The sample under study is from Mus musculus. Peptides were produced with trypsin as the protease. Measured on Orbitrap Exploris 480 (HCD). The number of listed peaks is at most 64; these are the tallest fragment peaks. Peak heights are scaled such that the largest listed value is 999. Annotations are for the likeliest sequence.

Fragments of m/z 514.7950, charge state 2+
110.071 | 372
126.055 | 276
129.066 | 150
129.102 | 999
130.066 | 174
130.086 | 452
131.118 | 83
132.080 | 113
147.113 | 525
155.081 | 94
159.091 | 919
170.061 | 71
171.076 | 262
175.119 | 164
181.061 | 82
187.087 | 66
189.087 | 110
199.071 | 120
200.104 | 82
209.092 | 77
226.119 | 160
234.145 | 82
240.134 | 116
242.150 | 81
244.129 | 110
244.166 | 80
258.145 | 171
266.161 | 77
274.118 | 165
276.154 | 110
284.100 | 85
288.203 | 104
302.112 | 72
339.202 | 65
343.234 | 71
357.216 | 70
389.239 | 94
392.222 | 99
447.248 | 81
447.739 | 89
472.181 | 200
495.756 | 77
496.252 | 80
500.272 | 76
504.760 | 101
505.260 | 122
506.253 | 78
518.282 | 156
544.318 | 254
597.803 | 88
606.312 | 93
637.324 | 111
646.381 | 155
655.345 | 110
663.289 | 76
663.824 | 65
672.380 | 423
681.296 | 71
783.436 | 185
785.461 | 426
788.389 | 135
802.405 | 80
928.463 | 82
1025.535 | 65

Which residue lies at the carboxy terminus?
Arginine, written R.

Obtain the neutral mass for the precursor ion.
From (m/z − 1.00728) × 2 we get 1027.575 Da.

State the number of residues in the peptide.
9 amino acid residues.

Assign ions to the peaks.
y1 175.119 | y2 288.203 | y5 544.318 | y6 672.380 | y7 785.461 | b2 244.129 | b3 357.216 | y6-17 655.345 | b2-18 226.119 | b3-18 339.202

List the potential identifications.
DKLQAQGIR
Chance of being right: 99%
Lower-ranked matches: none
Further peaks fit a co-eluting peptide: ESDWNQHKELEK, 3+, precursor 514.91. Ions: y1 147.113 | y2 276.154 | y3 389.239 | y4 518.282 | y5 646.381 | y6 783.436 | y8 1025.535